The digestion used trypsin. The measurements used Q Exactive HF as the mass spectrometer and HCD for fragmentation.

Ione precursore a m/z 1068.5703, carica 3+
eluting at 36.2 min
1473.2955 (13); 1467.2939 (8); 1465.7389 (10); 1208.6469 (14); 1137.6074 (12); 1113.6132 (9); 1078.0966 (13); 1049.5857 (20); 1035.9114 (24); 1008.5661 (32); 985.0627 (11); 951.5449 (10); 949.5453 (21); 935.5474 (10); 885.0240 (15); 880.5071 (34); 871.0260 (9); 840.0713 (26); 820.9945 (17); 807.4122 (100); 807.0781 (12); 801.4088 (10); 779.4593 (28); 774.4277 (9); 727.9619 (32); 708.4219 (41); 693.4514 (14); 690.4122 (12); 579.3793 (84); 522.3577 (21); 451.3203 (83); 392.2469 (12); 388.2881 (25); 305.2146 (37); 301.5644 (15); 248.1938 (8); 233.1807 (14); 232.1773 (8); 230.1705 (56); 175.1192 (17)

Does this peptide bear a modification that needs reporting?
Yes, the peptide carries a TMTpro tag on the N-terminus, a TMTpro tag on K2, a TMTpro tag on K3, phosphorylation on S5 and a TMTpro tag on K20.

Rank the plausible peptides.
(+304.21)-SK(+304.21)K(+304.21)ES(+79.97)GEGAEAEGATAEGAK(+304.21)
Certainty: strong

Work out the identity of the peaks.
| m/z | ion |
|---|---|
| 305.2146 | cleaved tag |
| 392.2469 | b1 |
| 451.3203 | y1 |
| 522.3577 | y2 |
| 579.3793 | y3 |
| 690.4122 | y4-H2O |
| 693.4514 | b4++ |
| 708.4219 | y4 |
| 727.9619 | b5-H3PO4++ |
| 779.4593 | y5 |
| 820.9945 | b7-H3PO4++ |
| 880.5071 | y6 |
| 885.0240 | b9-H3PO4++ |
| 949.5453 | b10-H3PO4++ |
| 951.5449 | y7 |
| 985.0627 | b11-H3PO4++ |
| 1008.5661 | y8 |
| 1035.9114 | precursor-H3PO4+++ |
| 1049.5857 | b12-H3PO4++ |
| 1078.0966 | b13-H3PO4++ |
| 1113.6132 | b14-H3PO4++ |
| 1137.6074 | y9 |
| 1208.6469 | y10 |
| 1465.7389 | y13 |

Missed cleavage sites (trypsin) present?
2, after K2 and K3.